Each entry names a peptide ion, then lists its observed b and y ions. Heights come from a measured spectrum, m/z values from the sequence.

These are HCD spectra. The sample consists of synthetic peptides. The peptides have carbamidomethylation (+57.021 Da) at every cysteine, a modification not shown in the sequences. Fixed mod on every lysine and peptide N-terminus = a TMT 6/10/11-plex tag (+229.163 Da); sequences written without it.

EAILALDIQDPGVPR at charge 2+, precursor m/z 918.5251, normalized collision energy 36
mz: 525.314; abundance: 1.00; ion: y5
mz: 543.334; abundance: 0.17; ion: b3
mz: 955.566; abundance: 0.17; ion: b7
mz: 1311.736; abundance: 0.17; ion: b10
mz: 656.418; abundance: 0.16; ion: b4
mz: 430.250; abundance: 0.14; ion: b2
mz: 727.455; abundance: 0.14; ion: b5
mz: 175.119; abundance: 0.10; ion: y1
mz: 359.213; abundance: 0.09; ion: b1
mz: 881.484; abundance: 0.09; ion: y8
mz: 272.172; abundance: 0.08; ion: y2
mz: 840.539; abundance: 0.06; ion: b6
mz: 1293.716; abundance: 0.06; ion: y12
mz: 1180.632; abundance: 0.05; ion: y11
mz: 1068.650; abundance: 0.03; ion: b8
mz: 640.341; abundance: 0.02; ion: y6
mz: 1109.595; abundance: 0.02; ion: y10
mz: 1196.709; abundance: 0.02; ion: b9
mz: 1406.800; abundance: 0.02; ion: y13
mz: 1477.837; abundance: 0.02; ion: y14

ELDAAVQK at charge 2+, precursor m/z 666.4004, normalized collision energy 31
mz: 587.324; abundance: 1.00; ion: b3
mz: 745.477; abundance: 0.79; ion: y5
mz: 504.334; abundance: 0.37; ion: y2
mz: 359.213; abundance: 0.36; ion: b1
mz: 828.466; abundance: 0.35; ion: b6
mz: 729.398; abundance: 0.34; ion: b5
mz: 376.276; abundance: 0.27; ion: y1
mz: 973.588; abundance: 0.26; ion: y7
mz: 603.403; abundance: 0.24; ion: y3
mz: 860.504; abundance: 0.23; ion: y6
mz: 658.361; abundance: 0.22; ion: b4
mz: 674.440; abundance: 0.20; ion: y4
mz: 956.525; abundance: 0.20; ion: b7
mz: 472.297; abundance: 0.17; ion: b2

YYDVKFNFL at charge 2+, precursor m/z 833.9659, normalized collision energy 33
mz: 671.324; abundance: 1.00; ion: b3
mz: 694.884; abundance: 0.96; ion: b7++
mz: 768.419; abundance: 0.65; ion: b8++
mz: 393.234; abundance: 0.49; ion: b1
mz: 996.608; abundance: 0.45; ion: y6
mz: 564.329; abundance: 0.44; ion: b5++
mz: 637.863; abundance: 0.36; ion: b6++
mz: 1274.698; abundance: 0.22; ion: y8
mz: 770.392; abundance: 0.20; ion: b4
mz: 897.540; abundance: 0.20; ion: y5
mz: 556.297; abundance: 0.16; ion: b2
mz: 1111.635; abundance: 0.12; ion: y7
mz: 279.170; abundance: 0.04; ion: y2
mz: 1127.650; abundance: 0.03; ion: b5
mz: 540.282; abundance: 0.01; ion: y4

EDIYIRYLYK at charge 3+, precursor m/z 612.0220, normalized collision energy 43
mz: 474.240; abundance: 1.00; ion: b2
mz: 587.324; abundance: 0.55; ion: b3
mz: 539.339; abundance: 0.50; ion: y2
mz: 376.276; abundance: 0.48; ion: y1
mz: 750.387; abundance: 0.43; ion: b4
mz: 680.913; abundance: 0.22; ion: y8++
mz: 652.423; abundance: 0.21; ion: y3
mz: 359.213; abundance: 0.19; ion: b1
mz: 815.486; abundance: 0.18; ion: y4
mz: 510.290; abundance: 0.16; ion: b6++
mz: 863.471; abundance: 0.10; ion: b5
mz: 738.427; abundance: 0.06; ion: y9++
mz: 486.297; abundance: 0.04; ion: y5++
mz: 542.839; abundance: 0.04; ion: y6++
mz: 591.821; abundance: 0.03; ion: b7++
mz: 624.371; abundance: 0.03; ion: y7++
mz: 648.363; abundance: 0.03; ion: b8++
mz: 729.895; abundance: 0.03; ion: b9++

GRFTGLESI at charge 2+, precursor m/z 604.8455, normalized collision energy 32
mz: 495.782; abundance: 1.00; ion: b7++
mz: 539.298; abundance: 0.61; ion: b8++
mz: 219.134; abundance: 0.43; ion: y2
mz: 132.102; abundance: 0.17; ion: y1
mz: 431.261; abundance: 0.14; ion: b6++
mz: 990.557; abundance: 0.11; ion: b7
mz: 861.514; abundance: 0.07; ion: b6
mz: 346.208; abundance: 0.06; ion: b4++
mz: 374.719; abundance: 0.06; ion: b5++
mz: 443.293; abundance: 0.04; ion: b2
mz: 348.177; abundance: 0.03; ion: y3
mz: 748.430; abundance: 0.03; ion: b5
mz: 1077.589; abundance: 0.03; ion: b8
mz: 287.192; abundance: 0.01; ion: b1
mz: 518.282; abundance: 0.01; ion: y5
mz: 922.499; abundance: 0.01; ion: y8

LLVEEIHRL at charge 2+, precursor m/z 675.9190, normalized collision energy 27
mz: 610.372; abundance: 1.00; ion: b8++
mz: 343.254; abundance: 0.57; ion: b1
mz: 538.346; abundance: 0.42; ion: y4
mz: 684.449; abundance: 0.39; ion: b4
mz: 1008.584; abundance: 0.39; ion: y8
mz: 456.338; abundance: 0.37; ion: b2
mz: 813.492; abundance: 0.36; ion: b5
mz: 895.500; abundance: 0.27; ion: y7
mz: 555.407; abundance: 0.20; ion: b3
mz: 796.431; abundance: 0.20; ion: y6
mz: 425.262; abundance: 0.16; ion: y3
mz: 926.576; abundance: 0.11; ion: b6
mz: 288.203; abundance: 0.08; ion: y2
mz: 532.321; abundance: 0.06; ion: b7++